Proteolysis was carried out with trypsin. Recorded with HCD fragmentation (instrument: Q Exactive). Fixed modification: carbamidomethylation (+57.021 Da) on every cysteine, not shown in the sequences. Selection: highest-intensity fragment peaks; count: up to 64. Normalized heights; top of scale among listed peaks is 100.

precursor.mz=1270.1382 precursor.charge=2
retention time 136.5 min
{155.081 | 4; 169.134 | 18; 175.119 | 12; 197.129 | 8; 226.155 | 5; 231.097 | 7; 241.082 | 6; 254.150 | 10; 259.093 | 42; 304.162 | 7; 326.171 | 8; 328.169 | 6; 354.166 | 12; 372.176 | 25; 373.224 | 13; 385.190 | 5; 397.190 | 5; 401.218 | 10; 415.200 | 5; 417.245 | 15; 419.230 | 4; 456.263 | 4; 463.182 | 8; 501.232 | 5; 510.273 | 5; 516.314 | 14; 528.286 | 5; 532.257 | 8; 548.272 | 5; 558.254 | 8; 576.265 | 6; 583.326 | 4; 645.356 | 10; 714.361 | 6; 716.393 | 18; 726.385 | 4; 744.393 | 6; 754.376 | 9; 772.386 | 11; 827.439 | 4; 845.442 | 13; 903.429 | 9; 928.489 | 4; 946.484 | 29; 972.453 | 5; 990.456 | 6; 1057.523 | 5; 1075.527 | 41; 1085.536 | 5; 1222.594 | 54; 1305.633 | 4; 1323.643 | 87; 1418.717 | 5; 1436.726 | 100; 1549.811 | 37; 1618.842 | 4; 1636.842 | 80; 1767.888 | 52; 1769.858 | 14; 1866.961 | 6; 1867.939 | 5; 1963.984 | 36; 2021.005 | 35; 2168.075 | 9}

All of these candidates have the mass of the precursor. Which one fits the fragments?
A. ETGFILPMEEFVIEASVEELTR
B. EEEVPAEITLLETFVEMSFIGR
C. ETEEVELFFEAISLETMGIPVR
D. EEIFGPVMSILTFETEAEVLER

Candidate D: EEIFGPVMSILTFETEAEVLER. Matched ions (b and y): 3 for A, 3 for B, 2 for C and 23 for D.

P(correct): 99%
Assignments:
  155.08 GP internal
  169.13 PV-28 internal
  175.12 y1
  197.13 PV internal
  231.10 a2
  241.08 b2-18
  254.15 GPV internal
  259.09 b2
  304.16 y2
  328.17 PVM internal
  354.17 b3-18
  372.18 b3
  385.19 GPVM internal
  401.22 FGPV internal
  415.20 PVMS internal
  417.25 y3
  501.23 b4-18
  516.31 y4
  528.29 PVMSI internal
  548.27 a5
  558.25 b5-18
  576.27 b5
  645.36 y5
  716.39 y6
  744.39 a7
  754.38 b7-18
  772.39 b7
  845.44 y7
  903.43 b8
  946.48 y8
  972.45 b9-18
  990.46 b9
  1057.52 y9-18
  1075.53 y9
  1085.54 b10-18
  1222.59 y10
  1305.63 y11-18
  1323.64 y11
  1418.72 y12-18
  1436.73 y12
  1549.81 y13
  1618.84 y14-18
  1636.84 y14
  1767.89 y15
  1866.96 y16
  2168.08 y19